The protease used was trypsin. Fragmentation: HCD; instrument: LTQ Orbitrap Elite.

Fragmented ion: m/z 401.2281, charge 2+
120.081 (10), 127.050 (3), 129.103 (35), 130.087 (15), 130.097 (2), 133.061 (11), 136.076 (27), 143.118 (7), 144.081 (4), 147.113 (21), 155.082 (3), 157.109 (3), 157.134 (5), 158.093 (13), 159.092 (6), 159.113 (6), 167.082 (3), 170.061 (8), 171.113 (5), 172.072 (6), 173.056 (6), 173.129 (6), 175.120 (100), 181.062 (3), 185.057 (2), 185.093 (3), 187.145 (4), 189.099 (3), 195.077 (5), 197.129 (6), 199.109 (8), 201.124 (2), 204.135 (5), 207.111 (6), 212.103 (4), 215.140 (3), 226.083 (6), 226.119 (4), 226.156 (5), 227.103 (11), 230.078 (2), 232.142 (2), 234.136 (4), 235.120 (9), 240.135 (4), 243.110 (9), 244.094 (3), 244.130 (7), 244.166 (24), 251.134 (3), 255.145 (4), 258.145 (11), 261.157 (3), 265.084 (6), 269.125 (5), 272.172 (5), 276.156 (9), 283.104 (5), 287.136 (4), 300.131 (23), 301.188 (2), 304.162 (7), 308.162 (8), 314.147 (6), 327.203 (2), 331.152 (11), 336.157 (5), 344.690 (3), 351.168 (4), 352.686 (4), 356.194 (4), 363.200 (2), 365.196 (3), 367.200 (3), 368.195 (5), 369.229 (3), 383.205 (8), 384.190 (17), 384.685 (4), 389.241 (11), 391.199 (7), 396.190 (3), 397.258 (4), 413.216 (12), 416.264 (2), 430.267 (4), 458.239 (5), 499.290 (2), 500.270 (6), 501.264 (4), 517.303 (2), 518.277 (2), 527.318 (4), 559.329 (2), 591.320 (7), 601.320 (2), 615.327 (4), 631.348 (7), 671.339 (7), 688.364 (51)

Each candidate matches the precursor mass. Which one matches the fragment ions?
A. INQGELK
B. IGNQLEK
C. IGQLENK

Final answer: B, IGNQLEK.

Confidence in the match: 0.99
Annotation: 147.113 (y1); 276.156 (y2); 389.241 (y3); 517.303 (y4); 631.348 (y5); 688.364 (y6); 344.690 (y6++); 171.113 (b2); 413.216 (b4); 129.103 (y1-H2O); 130.087 (y1-NH3); 258.145 (y2-H2O); 499.290 (y4-H2O); 500.270 (y4-NH3); 671.339 (y6-NH3); 396.190 (b4-NH3); 143.118 (a2); 300.131 (internal GNQ); 356.194 (internal NQL)